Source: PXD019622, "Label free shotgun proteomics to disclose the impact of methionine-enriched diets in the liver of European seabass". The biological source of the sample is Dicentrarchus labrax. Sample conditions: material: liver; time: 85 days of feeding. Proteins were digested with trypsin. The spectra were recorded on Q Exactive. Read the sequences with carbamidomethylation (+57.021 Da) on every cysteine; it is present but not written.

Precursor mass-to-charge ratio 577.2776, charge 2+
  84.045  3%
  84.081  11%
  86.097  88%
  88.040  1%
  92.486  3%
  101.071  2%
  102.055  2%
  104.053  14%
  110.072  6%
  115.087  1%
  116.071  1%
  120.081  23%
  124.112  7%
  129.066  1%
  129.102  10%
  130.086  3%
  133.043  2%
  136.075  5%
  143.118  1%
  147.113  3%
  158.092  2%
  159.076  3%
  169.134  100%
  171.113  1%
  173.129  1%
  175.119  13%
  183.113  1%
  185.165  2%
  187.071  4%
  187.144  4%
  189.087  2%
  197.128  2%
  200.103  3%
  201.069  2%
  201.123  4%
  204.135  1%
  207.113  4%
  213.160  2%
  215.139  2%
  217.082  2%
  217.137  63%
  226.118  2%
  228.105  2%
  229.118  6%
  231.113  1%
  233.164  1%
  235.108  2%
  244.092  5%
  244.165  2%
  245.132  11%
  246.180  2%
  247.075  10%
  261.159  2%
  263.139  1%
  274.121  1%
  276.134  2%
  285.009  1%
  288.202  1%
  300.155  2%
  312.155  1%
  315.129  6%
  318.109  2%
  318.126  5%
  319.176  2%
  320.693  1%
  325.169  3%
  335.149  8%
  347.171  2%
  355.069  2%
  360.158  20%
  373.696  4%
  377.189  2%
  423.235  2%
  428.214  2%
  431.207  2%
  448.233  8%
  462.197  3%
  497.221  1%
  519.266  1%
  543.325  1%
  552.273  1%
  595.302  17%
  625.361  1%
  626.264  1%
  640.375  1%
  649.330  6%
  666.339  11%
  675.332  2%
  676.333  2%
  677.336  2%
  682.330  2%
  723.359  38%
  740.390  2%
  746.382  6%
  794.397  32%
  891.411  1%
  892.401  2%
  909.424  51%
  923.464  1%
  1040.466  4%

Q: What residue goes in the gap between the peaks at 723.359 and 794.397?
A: Peak-to-peak difference 71.038; matches alanine (A), residue mass 71.037.

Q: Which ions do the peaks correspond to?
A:
m/z 86.097: imm(L/I)
m/z 217.137: a2
m/z 909.424: y8
m/z 723.359: y6
m/z 794.397: y7
m/z 120.081: imm(F)
m/z 360.158: b3
m/z 595.302: y4
m/z 104.053: imm(M)
m/z 175.119: y1
m/z 245.132: b2
m/z 666.339: y5
m/z 247.075: int. MD
m/z 448.233: y3
m/z 335.149: y2
m/z 315.129: int. DAGA
m/z 244.092: int. DAG
m/z 318.126: y2-NH3
m/z 1040.466: y9
m/z 187.071: int. DA
m/z 200.103: int. AGA
m/z 159.076: int. DA-CO
m/z 276.134: int. GAF
m/z 101.071: int. AG-CO
m/z 431.207: y3-NH3
m/z 133.043: imm(C(cam))
m/z 892.401: y8-NH3
m/z 158.092: y1-NH3
m/z 347.171: int. AGAF
m/z 318.109: int. MDA
m/z 261.159: int. FI
m/z 274.121: int. IC
m/z 233.164: int. FI-CO
m/z 891.411: y8-H2O
m/z 88.040: imm(D)
m/z 129.066: int. AG

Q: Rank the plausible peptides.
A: {"LMDAGAFICR": "99%"}